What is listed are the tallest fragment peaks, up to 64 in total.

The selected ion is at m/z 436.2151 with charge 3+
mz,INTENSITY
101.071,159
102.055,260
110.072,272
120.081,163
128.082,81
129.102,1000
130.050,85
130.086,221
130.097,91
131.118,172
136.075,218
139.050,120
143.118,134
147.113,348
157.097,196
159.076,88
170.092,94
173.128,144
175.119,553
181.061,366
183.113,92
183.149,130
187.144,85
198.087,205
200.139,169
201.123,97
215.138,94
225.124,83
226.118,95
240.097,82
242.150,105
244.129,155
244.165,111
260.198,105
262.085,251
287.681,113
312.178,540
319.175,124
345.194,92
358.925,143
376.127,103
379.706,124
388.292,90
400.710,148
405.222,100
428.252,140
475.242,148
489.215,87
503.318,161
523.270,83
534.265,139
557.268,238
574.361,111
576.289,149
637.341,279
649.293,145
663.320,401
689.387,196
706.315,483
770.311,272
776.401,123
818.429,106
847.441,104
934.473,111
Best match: NM(+15.99)NLEDADKIK - 0.99
PTMs: oxidation on M2
Elemental formula: C53H91N15O21S
Monoisotopic mass: 1305.6235 Da
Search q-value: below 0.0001
Protein match: Proteasome subunit beta type-1 (Prosbeta6, P40304)
Location: 177-187
Order not fixed by the main ion series: N1-M2
Assigned peaks:
ion	m/z
imm E	102.055
y1-H2O	129.102
y1-NH3	130.086
y1	147.113
b2-CH4SO	198.087
y2	260.198
b2	262.085
y5 2+	287.681
y6 2+	345.194
b3	376.127
y3	388.292
y7-H2O 2+	400.710
b4	489.215
y4	503.318
y9 2+	523.270
y5	574.361
y6	689.387
y7	818.429

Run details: Sample species: Drosophila melanogaster. The protein sample was treated with trypsin for digestion. Mass spectrometer: Q Exactive. Fragmentation method: HCD.